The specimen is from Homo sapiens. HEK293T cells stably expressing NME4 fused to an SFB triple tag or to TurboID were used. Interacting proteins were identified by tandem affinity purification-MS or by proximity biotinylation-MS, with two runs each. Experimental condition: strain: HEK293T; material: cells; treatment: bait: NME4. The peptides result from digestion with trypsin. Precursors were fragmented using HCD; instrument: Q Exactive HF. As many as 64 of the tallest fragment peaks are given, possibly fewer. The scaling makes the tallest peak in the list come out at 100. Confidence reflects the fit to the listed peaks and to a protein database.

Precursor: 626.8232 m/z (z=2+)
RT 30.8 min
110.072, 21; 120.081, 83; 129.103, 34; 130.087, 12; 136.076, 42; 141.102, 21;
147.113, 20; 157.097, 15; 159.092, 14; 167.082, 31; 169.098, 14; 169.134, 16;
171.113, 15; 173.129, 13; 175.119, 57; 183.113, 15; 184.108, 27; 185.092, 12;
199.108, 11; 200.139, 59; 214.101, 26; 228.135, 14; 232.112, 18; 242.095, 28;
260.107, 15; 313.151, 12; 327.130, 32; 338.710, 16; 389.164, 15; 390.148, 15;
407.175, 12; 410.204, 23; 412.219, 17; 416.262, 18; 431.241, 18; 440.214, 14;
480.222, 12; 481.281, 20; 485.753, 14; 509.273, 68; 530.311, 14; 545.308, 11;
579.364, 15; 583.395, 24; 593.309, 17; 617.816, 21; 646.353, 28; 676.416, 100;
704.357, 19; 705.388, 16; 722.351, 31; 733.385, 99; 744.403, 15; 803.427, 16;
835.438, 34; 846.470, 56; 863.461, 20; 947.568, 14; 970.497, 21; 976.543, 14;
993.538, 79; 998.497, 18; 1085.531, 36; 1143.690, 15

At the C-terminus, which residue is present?
R, arginine.

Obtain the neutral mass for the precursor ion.
1251.632 Da, where the mass equals 2 times (m/z − 1.00728).

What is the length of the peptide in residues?
10 amino acid residues.

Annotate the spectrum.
{"y1 +R": 175.119, "y3 +LQ": 416.262, "y4 +E": 545.308, "y5 +T": 646.353, "y6 +S": 733.385, "y7 +L": 846.470, "y8 +F": 993.538, "b2 +QM": 260.107, "b3 +F": 407.175, "b2-H2O": 242.095, "b3-H2O": 389.164, "b3-NH3": 390.148, "a2": 232.112, "parent-H2O++": 617.816, "imm F": 120.081}

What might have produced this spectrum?
QMFLSTELQR
Probability: 99%
Another precursor seems to contribute: NLPPSGAVPVTGIPPHVVK (3+, m/z 627.03): y1 147.113, b2 228.135, b5 509.273, y5 579.364, y6 676.416, y9 947.568, y11 1143.690